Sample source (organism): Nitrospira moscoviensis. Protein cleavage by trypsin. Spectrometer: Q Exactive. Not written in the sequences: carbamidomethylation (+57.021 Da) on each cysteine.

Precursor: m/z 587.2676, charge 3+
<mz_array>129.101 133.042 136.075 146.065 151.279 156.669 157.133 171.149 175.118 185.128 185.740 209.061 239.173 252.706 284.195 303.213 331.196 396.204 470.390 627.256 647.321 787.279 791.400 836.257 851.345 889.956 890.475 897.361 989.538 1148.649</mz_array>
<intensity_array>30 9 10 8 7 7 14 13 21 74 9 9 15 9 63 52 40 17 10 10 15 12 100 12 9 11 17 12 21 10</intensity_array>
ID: HLM[Oxidation]GGDCLNVGCVPSK (strong, 90%)
PTMs: oxidation on M3
Elemental formula: C71H118N22O24S3
Explained intensity: 18%
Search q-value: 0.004
Precursor neutral mass: 1758.781 Da
Fragment matches: 129.101 = y1-18, 133.042 = immonium C(cam), 331.196 = y3, 627.256 = b6, 647.321 = y6, 787.279 = b7
Apparently also in the isolation window: IAVVPFEDKR (2+), giving 175.118 = y1, 185.128 = b2, 284.195 = b3, 303.213 = y2, 791.400 = y6, 890.475 = y7, 989.538 = y8